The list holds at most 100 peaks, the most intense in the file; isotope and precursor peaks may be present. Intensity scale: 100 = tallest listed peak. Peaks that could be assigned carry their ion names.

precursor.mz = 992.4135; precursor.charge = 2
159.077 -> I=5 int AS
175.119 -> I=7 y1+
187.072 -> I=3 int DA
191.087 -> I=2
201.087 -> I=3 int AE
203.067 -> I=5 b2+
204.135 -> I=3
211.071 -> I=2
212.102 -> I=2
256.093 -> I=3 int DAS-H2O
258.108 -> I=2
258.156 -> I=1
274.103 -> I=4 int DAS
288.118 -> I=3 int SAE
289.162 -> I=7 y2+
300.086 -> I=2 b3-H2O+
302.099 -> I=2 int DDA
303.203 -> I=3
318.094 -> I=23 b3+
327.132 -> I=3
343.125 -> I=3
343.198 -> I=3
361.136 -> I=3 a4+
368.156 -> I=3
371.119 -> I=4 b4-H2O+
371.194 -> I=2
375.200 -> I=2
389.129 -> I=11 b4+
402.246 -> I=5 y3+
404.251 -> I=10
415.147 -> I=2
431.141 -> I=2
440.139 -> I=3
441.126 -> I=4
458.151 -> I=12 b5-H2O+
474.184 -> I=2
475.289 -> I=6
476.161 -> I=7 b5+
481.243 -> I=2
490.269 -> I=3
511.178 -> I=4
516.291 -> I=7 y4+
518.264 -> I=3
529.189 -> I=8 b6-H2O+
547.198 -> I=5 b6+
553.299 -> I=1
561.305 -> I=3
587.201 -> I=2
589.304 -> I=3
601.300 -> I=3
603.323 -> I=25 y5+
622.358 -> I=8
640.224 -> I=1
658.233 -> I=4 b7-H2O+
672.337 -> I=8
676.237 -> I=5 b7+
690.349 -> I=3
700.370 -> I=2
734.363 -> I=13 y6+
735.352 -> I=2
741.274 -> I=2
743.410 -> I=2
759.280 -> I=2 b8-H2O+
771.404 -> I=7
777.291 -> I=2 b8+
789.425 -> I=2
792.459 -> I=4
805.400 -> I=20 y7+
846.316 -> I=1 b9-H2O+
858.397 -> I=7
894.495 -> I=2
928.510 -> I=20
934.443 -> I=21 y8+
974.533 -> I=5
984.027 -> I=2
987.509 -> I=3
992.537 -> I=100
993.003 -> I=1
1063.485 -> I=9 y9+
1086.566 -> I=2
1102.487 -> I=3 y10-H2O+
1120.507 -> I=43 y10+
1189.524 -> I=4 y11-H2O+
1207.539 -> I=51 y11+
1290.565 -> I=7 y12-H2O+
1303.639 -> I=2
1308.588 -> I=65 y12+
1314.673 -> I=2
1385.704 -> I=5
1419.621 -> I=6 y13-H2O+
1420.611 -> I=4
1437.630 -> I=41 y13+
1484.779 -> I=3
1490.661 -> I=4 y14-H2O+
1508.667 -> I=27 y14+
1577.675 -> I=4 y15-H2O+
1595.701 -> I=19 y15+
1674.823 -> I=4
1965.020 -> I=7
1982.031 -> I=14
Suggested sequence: SDDASAETSGEEAMSNLNR
Confidence: firm, 99%
PTMs: none | Precursor mass error: +0.1 ppm | Explained intensity: 62% | Cleavages seen: 17 of 18 | Protein's organism: Streptomyces rimosus | Precursor neutral mass: 1982.812 Da

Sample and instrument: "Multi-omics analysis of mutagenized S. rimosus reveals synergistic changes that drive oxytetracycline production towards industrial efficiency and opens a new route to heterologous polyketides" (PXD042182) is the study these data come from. Organism of origin: Streptomyces rimosus subsp. rimosus. Sample conditions: material: cells. Enzymatic digestion was performed using trypsin. Measured on Q Exactive HF. The peak lists were processed by MaxQuant, which moves fragments of known charge to their 1+ m/z.